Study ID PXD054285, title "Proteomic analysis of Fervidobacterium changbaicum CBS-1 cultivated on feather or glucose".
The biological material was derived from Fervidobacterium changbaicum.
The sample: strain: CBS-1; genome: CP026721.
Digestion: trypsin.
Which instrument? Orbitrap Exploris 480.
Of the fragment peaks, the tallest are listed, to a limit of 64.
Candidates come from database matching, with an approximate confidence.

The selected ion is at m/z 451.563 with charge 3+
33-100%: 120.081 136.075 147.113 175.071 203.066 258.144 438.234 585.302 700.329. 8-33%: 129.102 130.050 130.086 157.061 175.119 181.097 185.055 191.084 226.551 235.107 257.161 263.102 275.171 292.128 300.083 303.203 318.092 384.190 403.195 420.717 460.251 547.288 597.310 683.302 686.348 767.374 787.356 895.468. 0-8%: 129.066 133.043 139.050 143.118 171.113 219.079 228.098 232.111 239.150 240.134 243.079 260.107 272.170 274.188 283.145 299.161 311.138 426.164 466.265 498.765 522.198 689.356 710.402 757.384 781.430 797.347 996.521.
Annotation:
  175.119 y1 +R
  274.188 y2 +V
  460.251 y4 +GE
  597.310 y5 +H
  299.161 y5++
  710.402 y6 +I
  781.430 y7 +A
  895.468 y8 +N
  996.521 y9 +T
  498.765 y9++
  547.288 y10++ +P
  260.107 b2 +VC(cam)
  257.161 y2-NH3
  232.111 a2
  133.043 imm C(cam)
Top candidate: VC(cam)PTNAIHGEVR
Est. probability: 0.90
Close rivals: none
Modified residues: carbamidomethylation on C2
Molecular formula: C56H93N19O18S
Calculated mass: 1351.6667 Da
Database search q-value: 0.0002
From protein: NADH-quinone oxidoreductase subunit NuoF (CBS1_03035, A0ABX5QRD5)
Protein positions: 560-571
Neutral mass: 1351.667 Da
Likely co-fragmented peptide: DSDFYQK [z=2] - y1 147.113, b2 203.066, y2 275.171, b3 318.092, y3 438.234, y4 585.302, y5 700.329, y6 787.356